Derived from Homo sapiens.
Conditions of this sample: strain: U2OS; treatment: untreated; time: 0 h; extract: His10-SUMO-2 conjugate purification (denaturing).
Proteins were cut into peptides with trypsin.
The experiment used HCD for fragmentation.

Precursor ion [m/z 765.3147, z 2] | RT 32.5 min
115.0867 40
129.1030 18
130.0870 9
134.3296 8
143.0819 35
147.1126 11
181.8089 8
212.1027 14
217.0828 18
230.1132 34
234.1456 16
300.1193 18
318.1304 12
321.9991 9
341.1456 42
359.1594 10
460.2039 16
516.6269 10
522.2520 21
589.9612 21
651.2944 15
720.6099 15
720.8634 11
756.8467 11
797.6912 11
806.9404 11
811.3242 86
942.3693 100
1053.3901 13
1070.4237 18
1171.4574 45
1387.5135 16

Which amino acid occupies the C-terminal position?
K = lysine.

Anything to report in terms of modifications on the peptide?
Yes, report carbamylation on the N-terminus and carbamidomethylation on C7.

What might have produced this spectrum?
- [Carbamyl]-VSETQMC[Carbamidomethyl]ESNSSK - 99%

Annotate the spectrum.
147.11 [y1], 234.15 [y2], 522.25 [y5], 651.29 [y6], 811.32 [y7], 942.37 [y8], 1070.42 [y9], 143.08 [b1], 230.11 [b2], 359.16 [b3], 460.20 [b4], 129.10 [y1-H2O], 130.09 [y1-NH3], 1053.39 [y9-NH3], 212.10 [b2-H2O], 341.15 [b3-H2O], 115.09 [a1], 217.08 [int SE], 300.12 [int SET-H2O], 318.13 [int SET]

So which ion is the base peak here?
The annotation at m/z 942.3693 is y8, which stands for the last 8 residues (MCESNSSK), charge 1+.